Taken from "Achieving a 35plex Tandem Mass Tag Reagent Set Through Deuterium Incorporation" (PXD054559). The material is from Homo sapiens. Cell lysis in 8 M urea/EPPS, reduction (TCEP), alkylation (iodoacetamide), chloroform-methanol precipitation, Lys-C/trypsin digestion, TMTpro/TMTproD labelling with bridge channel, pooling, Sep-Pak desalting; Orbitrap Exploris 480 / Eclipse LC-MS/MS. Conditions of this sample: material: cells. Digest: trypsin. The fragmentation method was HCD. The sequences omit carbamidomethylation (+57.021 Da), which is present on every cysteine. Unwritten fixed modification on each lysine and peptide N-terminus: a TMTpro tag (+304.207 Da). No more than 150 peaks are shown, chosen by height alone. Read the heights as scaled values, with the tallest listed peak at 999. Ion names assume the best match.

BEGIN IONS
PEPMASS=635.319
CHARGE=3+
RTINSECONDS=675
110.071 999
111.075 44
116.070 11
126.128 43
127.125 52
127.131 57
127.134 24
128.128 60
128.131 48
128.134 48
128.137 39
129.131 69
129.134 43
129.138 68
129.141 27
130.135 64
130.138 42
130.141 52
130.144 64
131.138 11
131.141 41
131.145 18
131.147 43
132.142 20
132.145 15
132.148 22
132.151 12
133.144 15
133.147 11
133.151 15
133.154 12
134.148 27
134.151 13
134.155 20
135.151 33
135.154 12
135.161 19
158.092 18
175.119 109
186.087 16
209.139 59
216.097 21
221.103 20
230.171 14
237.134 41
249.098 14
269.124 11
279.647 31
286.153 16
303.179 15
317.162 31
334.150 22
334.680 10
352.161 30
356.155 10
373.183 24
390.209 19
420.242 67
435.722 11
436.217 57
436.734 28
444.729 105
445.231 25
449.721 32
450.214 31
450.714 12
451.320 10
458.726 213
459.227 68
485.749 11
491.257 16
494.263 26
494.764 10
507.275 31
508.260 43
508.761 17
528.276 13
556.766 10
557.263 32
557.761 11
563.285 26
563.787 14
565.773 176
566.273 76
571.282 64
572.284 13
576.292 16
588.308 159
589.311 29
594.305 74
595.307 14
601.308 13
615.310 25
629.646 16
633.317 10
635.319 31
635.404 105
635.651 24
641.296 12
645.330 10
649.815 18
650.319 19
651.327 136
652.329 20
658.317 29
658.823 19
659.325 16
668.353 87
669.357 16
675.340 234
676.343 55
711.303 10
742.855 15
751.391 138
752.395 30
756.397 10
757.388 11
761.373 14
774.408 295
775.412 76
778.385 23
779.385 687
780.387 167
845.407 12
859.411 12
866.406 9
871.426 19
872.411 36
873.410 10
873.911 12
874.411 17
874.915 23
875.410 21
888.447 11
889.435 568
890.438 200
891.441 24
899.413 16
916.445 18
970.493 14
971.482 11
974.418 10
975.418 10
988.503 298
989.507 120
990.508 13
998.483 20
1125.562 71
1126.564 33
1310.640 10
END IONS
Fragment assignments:
* 110.07 = imm H
* 111.08 = imm H 13C
* 126.13 = tag reporter
* 127.13 = tag reporter
* 127.13 = tag reporter
* 127.13 = tag reporter
* 128.13 = tag reporter
* 128.13 = tag reporter
* 128.13 = tag reporter
* 128.14 = tag reporter
* 129.13 = tag reporter
* 129.13 = tag reporter
* 129.14 = tag reporter
* 129.14 = tag reporter
* 130.14 = tag reporter
* 130.14 = tag reporter
* 130.14 = tag reporter
* 130.14 = tag reporter
* 131.14 = tag reporter
* 131.14 = tag reporter
* 131.15 = tag reporter
* 131.15 = tag reporter
* 132.14 = tag reporter
* 132.15 = tag reporter
* 132.15 = tag reporter
* 132.15 = tag reporter
* 133.14 = tag reporter
* 133.15 = tag reporter
* 133.15 = tag reporter
* 133.15 = tag reporter
* 134.15 = tag reporter
* 134.15 = tag reporter
* 134.16 = tag reporter
* 135.15 = tag reporter
* 135.15 = tag reporter
* 135.16 = tag reporter
* 158.09 = y1-NH3
* 175.12 = y1
* 186.09 = GQ internal
* 209.14 = HV-CO internal
* 216.10 = SQ internal
* 237.13 = HV internal
* 286.15 = y2-NH3
* 303.18 = y2
* 352.16 = HVD internal
* 373.18 = y3-NH3
* 390.21 = y3
* 420.24 = b1
* 436.22 = y8-H2O++
* 449.72 = b6-H2O++
* 450.21 = b6-NH3++
* 450.71 = b6-NH3++ 13C
* 458.73 = b6++
* 459.23 = b6++ 13C
* 485.75 = y9-H2O++
* 491.26 = y4
* 507.28 = b2
* 508.26 = b7++
* 508.76 = b7++ 13C
* 556.77 = b8-H2O++
* 557.26 = b8-NH3++
* 557.76 = b8-NH3++ 13C
* 563.29 = y10++
* 563.79 = y10++ 13C
* 565.77 = b8++
* 566.27 = b8++ 13C
* 571.28 = y5-NH3
* 572.28 = y5-NH3 13C
* 576.29 = b3-H2O
* 588.31 = y5
* 589.31 = y5 13C
* 594.31 = b3
* 595.31 = b3 13C
* 615.31 = b9++
* 629.65 = precursor-NH3+++
* 633.32 = b4-H2O
* 635.32 = precursor+++
* 635.65 = precursor+++ 13C
* 649.82 = b10-H2O++
* 650.32 = b10-H2O++ 13C
* 651.33 = b4
* 652.33 = b4 13C
* 658.32 = y6-NH3
* 659.33 = y6-NH3 13C
* 675.34 = y6
* 676.34 = y6 13C
* 742.86 = y14++
* 751.39 = a5
* 752.40 = a5 13C
* 756.40 = y7-H2O
* 757.39 = y7-NH3
* 761.37 = b5-H2O
* 774.41 = y7
* 775.41 = y7 13C
* 779.39 = b5
* 780.39 = b5 13C
* 871.43 = y8-H2O
* 872.41 = y8-NH3
* 873.41 = y8-NH3 13C
* 888.45 = a6
* 889.44 = y8
* 890.44 = y8 13C
* 891.44 = y8 13C2
* 899.41 = b6-NH3
* 916.45 = b6
* 970.49 = y9-H2O
* 971.48 = y9-NH3
* 988.50 = y9
* 989.51 = y9 13C
* 990.51 = y9 13C2
* 998.48 = b7-NH3
* 1125.56 = y10
* 1126.56 = y10 13C
* 1310.64 = y12
Candidates:
- DSSGQHVDVSPTSQR, probability 99%
Modified residues: only the fixed ones | Explained intensity: 90% | Bonds covered: 14 of 14 | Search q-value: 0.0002 | Neutral mass: 1902.935 Da